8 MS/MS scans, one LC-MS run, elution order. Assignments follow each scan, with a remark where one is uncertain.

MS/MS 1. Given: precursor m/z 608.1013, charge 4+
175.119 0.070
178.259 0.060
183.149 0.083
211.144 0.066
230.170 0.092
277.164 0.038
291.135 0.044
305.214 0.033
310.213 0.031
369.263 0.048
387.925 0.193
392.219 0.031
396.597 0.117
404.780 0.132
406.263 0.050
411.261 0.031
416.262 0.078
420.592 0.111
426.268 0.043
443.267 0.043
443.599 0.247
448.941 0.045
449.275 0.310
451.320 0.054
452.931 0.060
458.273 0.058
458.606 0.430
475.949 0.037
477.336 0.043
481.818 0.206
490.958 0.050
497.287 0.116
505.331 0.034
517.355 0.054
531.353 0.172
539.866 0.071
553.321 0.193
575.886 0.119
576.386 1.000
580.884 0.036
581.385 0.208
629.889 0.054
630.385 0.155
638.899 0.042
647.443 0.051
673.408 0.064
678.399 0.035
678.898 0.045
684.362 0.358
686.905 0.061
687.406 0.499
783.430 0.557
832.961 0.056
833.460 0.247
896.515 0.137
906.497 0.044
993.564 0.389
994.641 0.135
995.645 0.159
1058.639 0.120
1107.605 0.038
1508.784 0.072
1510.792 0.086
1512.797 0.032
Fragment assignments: none
Best match: no reliable match

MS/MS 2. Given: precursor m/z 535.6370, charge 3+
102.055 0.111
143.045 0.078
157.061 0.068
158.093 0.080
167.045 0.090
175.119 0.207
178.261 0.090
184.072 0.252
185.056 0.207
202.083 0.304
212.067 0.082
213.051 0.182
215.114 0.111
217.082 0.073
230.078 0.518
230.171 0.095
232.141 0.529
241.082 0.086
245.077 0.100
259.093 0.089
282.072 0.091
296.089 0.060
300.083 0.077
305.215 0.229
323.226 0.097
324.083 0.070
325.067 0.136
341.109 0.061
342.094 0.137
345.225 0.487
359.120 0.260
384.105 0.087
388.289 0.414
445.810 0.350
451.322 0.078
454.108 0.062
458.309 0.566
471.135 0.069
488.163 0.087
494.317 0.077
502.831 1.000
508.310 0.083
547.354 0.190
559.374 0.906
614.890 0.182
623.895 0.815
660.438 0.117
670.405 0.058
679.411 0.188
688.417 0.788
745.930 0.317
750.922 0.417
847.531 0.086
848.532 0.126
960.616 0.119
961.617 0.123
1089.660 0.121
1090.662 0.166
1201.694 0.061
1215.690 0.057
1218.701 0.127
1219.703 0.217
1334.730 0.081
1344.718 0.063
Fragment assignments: 175.119 = y1, 232.141 = y2, 345.225 = y3, 458.309 = y4, 445.810 = y5^2, 502.831 = y6^2, 559.374 = y7^2, 623.895 = y8^2, 688.417 = y9^2, 745.930 = y10^2, 230.078 = b2, 359.120 = b3, 488.163 = b4, 158.093 = y1-NH3, 215.114 = y2-NH3, 494.317 = y6-NH3^2, 614.890 = y8-H2O^2, 679.411 = y9-H2O^2, 212.067 = b2-H2O, 213.051 = b2-NH3, 341.109 = b3-H2O, 342.094 = b3-NH3, 471.135 = b4-NH3, 202.083 = a2, 217.082 = DE-CO internal, 241.082 = EE-H2O internal, 245.077 = DE internal, 259.093 = EE internal, 547.354 = NK(tmtpro) internal, 660.438 = LNK(tmtpro) internal, 102.055 = immonium E, 305.215 = intact tag
Best match: NDEELNK(tmtpro)LLGR (near certain, 99%)
Precursor error: +2.3 ppm

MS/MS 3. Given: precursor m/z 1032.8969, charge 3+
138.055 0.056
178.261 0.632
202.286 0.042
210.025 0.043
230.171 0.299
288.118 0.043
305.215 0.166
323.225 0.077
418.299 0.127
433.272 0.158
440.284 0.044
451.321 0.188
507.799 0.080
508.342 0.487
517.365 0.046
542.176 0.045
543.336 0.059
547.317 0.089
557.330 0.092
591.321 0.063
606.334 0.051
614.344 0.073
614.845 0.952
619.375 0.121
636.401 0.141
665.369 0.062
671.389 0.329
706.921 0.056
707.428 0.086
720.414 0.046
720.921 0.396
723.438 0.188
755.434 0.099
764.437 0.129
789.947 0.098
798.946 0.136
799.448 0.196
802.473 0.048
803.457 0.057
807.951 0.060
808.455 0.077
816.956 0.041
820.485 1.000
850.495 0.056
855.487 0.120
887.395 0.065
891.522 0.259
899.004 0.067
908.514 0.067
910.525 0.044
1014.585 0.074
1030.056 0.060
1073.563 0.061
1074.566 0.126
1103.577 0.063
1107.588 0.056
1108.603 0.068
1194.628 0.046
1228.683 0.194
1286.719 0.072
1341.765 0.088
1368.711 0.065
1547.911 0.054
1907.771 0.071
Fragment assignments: 451.321 = y1, 508.342 = y2, 636.401 = y3, 723.438 = y4, 820.485 = y5, 891.522 = y6, 1107.588 = y8, 1194.628 = y9, 1368.711 = y11, 808.455 = b9^2, 908.514 = b11^2, 1103.577 = b15^2, 619.375 = y3-NH3, 802.473 = y5-H2O, 803.457 = y5-NH3, 799.448 = b9-H2O^2, 1030.056 = b14-H2O^2, 288.118 = SEA internal, 305.215 = intact tag
Best match: (tmtpro)-K(tmtpro)N(deam)YVDLVSSLSSSSEAPSQGK(tmtpro) (very likely, 85%)
Precursor error: -3.9 ppm; Organism: Mus musculus

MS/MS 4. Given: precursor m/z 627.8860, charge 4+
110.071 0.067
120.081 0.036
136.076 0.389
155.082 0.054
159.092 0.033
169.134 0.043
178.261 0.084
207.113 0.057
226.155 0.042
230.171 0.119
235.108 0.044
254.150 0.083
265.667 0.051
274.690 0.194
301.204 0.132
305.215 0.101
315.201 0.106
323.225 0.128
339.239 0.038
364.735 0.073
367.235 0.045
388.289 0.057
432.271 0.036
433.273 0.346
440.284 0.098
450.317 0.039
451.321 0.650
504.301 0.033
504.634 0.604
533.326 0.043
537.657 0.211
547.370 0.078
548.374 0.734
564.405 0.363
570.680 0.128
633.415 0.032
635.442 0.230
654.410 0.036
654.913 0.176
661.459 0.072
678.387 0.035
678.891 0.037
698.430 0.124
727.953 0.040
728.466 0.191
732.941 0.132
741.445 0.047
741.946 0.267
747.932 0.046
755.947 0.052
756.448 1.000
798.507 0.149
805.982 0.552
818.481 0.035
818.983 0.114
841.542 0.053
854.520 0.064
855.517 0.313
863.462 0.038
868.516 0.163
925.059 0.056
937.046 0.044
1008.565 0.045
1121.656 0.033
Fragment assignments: 451.321 = y1, 564.405 = y2, 635.442 = y3, 798.507 = y4, 547.370 = b4^2, 633.415 = b6^2, 756.448 = b8^2, 504.634 = b8^3, 805.982 = b9^2, 537.657 = b9^3, 855.517 = b10^2, 570.680 = b10^3, 937.046 = b11^2, 747.932 = b8-NH3^2, 207.113 = YA-CO internal, 235.108 = YA internal, 136.076 = immonium Y, 305.215 = intact tag
Best match: (tmtpro)-RK(tmtpro)TVTAMDVVYALK(tmtpro) picked at isotope +1 (near certain, 99%)

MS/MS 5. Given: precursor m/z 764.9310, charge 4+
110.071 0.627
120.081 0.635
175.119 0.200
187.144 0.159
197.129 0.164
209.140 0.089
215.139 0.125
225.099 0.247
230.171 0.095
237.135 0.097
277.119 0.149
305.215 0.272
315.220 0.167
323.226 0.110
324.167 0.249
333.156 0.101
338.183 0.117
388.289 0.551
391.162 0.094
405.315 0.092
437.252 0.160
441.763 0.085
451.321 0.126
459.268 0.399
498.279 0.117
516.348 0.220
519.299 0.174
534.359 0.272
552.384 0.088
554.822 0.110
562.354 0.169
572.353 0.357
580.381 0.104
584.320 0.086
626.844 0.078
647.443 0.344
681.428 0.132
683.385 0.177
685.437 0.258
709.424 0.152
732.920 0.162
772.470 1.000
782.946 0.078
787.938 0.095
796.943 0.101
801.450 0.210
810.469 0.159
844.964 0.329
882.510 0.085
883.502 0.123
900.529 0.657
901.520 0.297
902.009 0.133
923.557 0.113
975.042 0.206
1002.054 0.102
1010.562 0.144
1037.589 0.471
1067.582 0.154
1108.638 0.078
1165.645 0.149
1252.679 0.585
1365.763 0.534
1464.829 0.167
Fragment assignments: 175.119 = y1, 459.268 = y4, 572.353 = y5, 685.437 = y6, 772.470 = y7, 900.529 = y8, 1165.645 = y10, 1252.679 = y11, 626.844 = y11^2, 1365.763 = y12, 683.385 = y12^2, 1464.829 = y13, 732.920 = y13^2, 801.450 = y14^2, 844.964 = y15^2, 975.042 = y17^2, 1067.582 = y19^2, 215.139 = b2, 647.443 = b3, 923.557 = b5, 1037.589 = b6, 519.299 = b6^2, 1108.638 = b7, 554.822 = b7^2, 796.943 = b11^2, 1010.562 = b15^2, 882.510 = y8-H2O, 883.502 = y8-NH3, 441.763 = y8-H2O^2, 197.129 = b2-H2O, 315.220 = b3-H2O^2, 787.938 = b11-H2O^2, 1002.054 = b15-NH3^2, 187.144 = a2, 209.140 = HV-CO internal, 225.099 = SH internal, 237.135 = HV internal, 277.119 = FE internal, 324.167 = SHV internal, 333.156 = NAF internal, 338.183 = LSH internal, 391.162 = FEN internal, 437.252 = LSHV internal, 516.348 = TK(tmtpro)-H2O internal, 534.359 = TK(tmtpro) internal, 552.384 = K(tmtpro)F-CO internal, 580.381 = K(tmtpro)F internal, 681.428 = TK(tmtpro)F internal, 709.424 = K(tmtpro)FE internal, 810.469 = TK(tmtpro)FE internal, 110.071 = immonium H, 120.081 = immonium F, 305.215 = intact tag
Best match: ITK(tmtpro)FENAFLSHVISQHQSLLGNIR (near certain, 99%)
Precursor error: +1.9 ppm; Organism: Mus musculus

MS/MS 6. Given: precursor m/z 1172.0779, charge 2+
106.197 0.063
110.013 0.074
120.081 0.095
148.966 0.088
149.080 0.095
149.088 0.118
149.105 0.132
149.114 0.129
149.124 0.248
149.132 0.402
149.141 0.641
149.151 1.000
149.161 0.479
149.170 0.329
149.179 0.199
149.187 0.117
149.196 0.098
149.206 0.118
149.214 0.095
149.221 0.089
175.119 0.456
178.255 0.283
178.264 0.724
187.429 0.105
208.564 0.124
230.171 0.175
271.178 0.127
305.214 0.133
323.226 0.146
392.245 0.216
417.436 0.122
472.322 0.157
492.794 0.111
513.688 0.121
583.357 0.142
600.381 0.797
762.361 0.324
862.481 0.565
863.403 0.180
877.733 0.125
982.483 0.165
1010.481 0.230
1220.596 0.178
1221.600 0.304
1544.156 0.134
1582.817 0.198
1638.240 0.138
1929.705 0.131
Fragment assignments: 175.119 = y1, 472.322 = y4, 600.381 = y5, 862.481 = y7, 1220.596 = y11, 392.245 = b1, 762.361 = b5, 863.403 = b6, 1010.481 = b7, 271.178 = y2-NH3, 583.357 = y5-NH3, 982.483 = a7, 120.081 = immonium F, 305.214 = intact tag
Best match: (tmtpro)-STN(-nh3)GDTFLGGEDFDQALLR (likely, 70%)

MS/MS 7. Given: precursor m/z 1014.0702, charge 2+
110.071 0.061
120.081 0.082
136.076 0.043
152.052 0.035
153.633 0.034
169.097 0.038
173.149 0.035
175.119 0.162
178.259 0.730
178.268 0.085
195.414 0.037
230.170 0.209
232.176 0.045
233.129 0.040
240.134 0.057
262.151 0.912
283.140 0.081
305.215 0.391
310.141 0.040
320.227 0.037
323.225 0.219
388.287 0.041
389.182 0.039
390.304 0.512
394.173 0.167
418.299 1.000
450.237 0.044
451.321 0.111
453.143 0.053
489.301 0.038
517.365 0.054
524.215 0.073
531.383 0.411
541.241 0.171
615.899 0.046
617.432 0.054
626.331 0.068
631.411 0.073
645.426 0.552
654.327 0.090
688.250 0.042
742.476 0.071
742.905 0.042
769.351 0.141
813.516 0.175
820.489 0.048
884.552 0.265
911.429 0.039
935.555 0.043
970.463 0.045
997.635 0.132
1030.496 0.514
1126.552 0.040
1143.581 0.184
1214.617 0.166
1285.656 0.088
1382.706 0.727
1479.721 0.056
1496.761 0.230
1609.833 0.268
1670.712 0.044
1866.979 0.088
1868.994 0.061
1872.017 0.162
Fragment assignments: 175.119 = y1, 262.151 = y2, 1030.496 = y9, 1143.581 = y10, 1214.617 = y11, 1285.656 = y12, 1382.706 = y13, 1496.761 = y14, 1609.833 = y15, 418.299 = b1, 531.383 = b2, 645.426 = b3, 742.476 = b4, 813.516 = b5, 884.552 = b6, 997.635 = b7, 1126.552 = y10-NH3, 1479.721 = y14-NH3, 390.304 = a1, 617.432 = a3, 169.097 = PA internal, 240.134 = PAA internal, 283.140 = NPA internal, 120.081 = immonium F, 305.215 = intact tag
Best match: (tmtpro)-ILNPAAIPEGQFID(-h2o)SR (toss-up, 45%); or (tmtpro)-ILNPAAIPE(-h2o)GQFIDSR (toss-up, 40%)
The doubt is over which residue is modified.

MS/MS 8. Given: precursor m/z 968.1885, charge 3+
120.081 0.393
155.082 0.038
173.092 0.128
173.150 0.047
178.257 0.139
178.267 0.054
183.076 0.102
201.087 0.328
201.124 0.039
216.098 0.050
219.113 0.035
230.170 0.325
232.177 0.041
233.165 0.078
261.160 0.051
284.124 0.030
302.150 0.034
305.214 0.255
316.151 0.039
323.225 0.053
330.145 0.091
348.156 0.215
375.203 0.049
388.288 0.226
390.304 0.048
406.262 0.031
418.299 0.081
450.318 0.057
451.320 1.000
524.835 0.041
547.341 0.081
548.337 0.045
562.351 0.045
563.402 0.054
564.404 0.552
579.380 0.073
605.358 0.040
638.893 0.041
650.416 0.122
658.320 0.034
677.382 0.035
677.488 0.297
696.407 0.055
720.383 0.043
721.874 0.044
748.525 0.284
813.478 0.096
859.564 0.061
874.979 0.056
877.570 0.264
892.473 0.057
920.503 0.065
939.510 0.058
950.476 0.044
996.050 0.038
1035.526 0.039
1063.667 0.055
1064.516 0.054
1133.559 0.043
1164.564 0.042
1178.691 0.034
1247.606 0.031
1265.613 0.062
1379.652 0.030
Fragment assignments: 451.320 = y1, 564.404 = y2, 677.488 = y3, 748.525 = y4, 877.570 = y5, 1063.667 = y7, 1178.691 = y8, 201.087 = b2, 348.156 = b3, 859.564 = y5-H2O, 183.076 = b2-H2O, 330.145 = b3-H2O, 658.320 = b6-H2O, 173.092 = a2, 201.124 = SL internal, 216.098 = NT internal, 219.113 = AF internal, 233.165 = FL-CO internal, 261.160 = FL internal, 316.151 = DSL internal, 375.203 = FLN internal, 548.337 = DK(tmtpro) internal, 605.358 = DK(tmtpro)G internal, 677.382 = EDK(tmtpro) internal, 720.383 = DK(tmtpro)GD internal, 120.081 = immonium F, 305.214 = intact tag
Best match: EAFLNTEDK(tmtpro)GDSLDSVEALIK(tmtpro) (very likely, 90%)
Precursor error: -1.1 ppm; Organism: Mus musculus

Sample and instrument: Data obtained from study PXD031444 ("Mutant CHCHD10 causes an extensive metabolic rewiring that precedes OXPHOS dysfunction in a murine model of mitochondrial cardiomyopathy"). The sample originates from Mus musculus. Sample conditions: material: heart. Proteins were cut into peptides with trypsin. The mass spectrometer used was Orbitrap Fusion Lumos, with HCD as the fragmentation method.